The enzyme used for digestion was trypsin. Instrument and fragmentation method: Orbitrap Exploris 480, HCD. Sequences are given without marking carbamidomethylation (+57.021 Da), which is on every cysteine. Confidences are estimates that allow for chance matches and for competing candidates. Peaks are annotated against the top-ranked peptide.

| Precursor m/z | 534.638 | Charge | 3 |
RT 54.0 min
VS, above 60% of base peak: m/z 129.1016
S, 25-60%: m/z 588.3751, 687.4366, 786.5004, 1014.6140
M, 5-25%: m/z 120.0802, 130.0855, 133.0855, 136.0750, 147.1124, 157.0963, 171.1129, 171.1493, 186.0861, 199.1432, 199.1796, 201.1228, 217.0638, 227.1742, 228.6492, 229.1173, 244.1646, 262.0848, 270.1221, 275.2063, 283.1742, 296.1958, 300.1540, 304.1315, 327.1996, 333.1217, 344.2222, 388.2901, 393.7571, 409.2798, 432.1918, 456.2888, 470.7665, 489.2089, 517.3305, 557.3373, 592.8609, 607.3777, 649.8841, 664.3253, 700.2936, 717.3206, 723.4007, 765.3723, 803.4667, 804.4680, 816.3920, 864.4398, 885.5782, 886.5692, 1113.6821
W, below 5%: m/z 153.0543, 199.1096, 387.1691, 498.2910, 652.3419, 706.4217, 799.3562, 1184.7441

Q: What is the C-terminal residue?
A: Lysine (K)

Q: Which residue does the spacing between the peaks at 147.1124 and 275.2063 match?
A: Peak-to-peak difference 128.0939; matches lysine (K), residue mass 128.0950.

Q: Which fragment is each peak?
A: y1 +K at 147.1124, y2 +K at 275.2063, y3 +L at 388.2901, y4 +E at 517.3305, y5 +A at 588.3751, y6 +V at 687.4366, y6^2 at 344.2222, y7 +V at 786.5004, y7^2 at 393.7571, y8 +V at 885.5782, y9 +E at 1014.6140, y10 +V at 1113.6821, y11^2 +A at 592.8609, y12^2 +N at 649.8841, y13^2 +M[+15.9949] at 723.4007, b2 +GV at 157.0963, b3 +M[+15.9949] at 304.1315, b5 +NA at 489.2089, b7 +VE at 717.3206, b8 +V at 816.3920, y1-NH3 at 130.0855, b7-NH3 at 700.2936, b8-NH3 at 799.3562, a2 at 129.1016, internal AV at 171.1129, internal VV-CO at 171.1493, internal NA at 186.0861, internal VV at 199.1432, internal VE-CO at 201.1228, internal VE at 229.1173, internal M[+15.9949]N at 262.0848, internal AVE at 300.1540, internal M[+15.9949]NA at 333.1217, internal VM[+15.9949]NA at 432.1918

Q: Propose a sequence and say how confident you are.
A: GVM[+15.9949]NAVEVVVAELKK
ID confidence: 99%
Also possible: n/a

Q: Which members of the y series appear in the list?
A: y1, y2, y3, y4, y5, y6, y7, y8, y9, y10, y11, y12 and y13.

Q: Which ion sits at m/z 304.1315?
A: Identity of m/z 304.1315: b3 - the first 3 residues (GVM), charge 1+.